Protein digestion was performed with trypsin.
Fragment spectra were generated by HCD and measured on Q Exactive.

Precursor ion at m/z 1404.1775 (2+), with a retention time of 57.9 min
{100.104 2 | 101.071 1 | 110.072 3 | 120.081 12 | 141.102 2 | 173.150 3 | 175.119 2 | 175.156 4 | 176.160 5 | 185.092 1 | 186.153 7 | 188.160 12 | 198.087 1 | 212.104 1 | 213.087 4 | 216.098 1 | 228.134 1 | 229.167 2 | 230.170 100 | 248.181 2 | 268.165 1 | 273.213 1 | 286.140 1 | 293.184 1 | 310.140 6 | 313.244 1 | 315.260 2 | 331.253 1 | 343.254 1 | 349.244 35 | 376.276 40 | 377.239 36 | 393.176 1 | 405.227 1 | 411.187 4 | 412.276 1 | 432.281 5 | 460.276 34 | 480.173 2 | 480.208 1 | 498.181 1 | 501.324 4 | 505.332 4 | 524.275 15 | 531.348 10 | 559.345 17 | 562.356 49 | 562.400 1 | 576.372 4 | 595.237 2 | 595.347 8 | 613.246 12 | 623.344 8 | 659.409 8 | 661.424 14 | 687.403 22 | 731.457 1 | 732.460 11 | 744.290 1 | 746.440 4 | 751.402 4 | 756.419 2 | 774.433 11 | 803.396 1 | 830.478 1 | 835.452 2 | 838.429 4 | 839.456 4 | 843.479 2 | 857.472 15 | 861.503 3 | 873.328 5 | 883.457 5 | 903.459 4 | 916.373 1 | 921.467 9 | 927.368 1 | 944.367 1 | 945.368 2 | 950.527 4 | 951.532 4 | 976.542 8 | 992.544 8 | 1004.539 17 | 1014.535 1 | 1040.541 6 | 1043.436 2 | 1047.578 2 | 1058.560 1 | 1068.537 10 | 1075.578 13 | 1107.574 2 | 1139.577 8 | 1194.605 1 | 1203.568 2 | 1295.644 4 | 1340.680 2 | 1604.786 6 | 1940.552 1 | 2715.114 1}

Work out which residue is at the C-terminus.
Lysine, K.

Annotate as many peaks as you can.
376.276 [y1 +K[+229.1629]] | 562.356 [y2 +W] | 661.424 [y3 +V] | 732.460 [y4 +A] | 861.503 [y5 +E] | 992.544 [y6 +M] | 1107.574 [y7 +D] | 1194.605 [y8 +S] | 1295.644 [y9 +T] | 1604.786 [y12 +PPD] | 377.239 [b1 +[+229.1629]-F] | 524.275 [b2 +M[+15.9949]] | 623.344 [b3 +V] | 751.402 [b4 +Q] | 838.429 [b5 +S] | 1203.568 [b8 +M[+15.9949]FA] | 460.276 [b2-CH4SO] | 559.345 [b3-CH4SO] | 687.403 [b4-CH4SO] | 774.433 [b5-CH4SO] | 921.467 [b6-CH4SO] | 1068.537 [b7-CH4SO] | 1139.577 [b8-CH4SO] | 349.244 [a1] | 595.347 [a3] | 310.140 [internal PPD] | 411.187 [internal PPDT] | 613.246 [internal PPDTSD] | 101.071 [imm. Q] | 120.081 [imm. F] | 230.170 [tag ion]

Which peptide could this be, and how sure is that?
[+229.1629]-FM[+15.9949]VQSM[+15.9949]FAPPDTSDMEAVWK[+229.1629]
Probability correct: 99%

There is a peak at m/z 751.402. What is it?
The ion b4 accounts for m/z 751.402: the first 4 residues (FMVQ), charge 1+.

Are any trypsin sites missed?
There are none.

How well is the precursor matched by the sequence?
The theoretical value, m/z 1404.1784, yields a relative error of -0.6 ppm.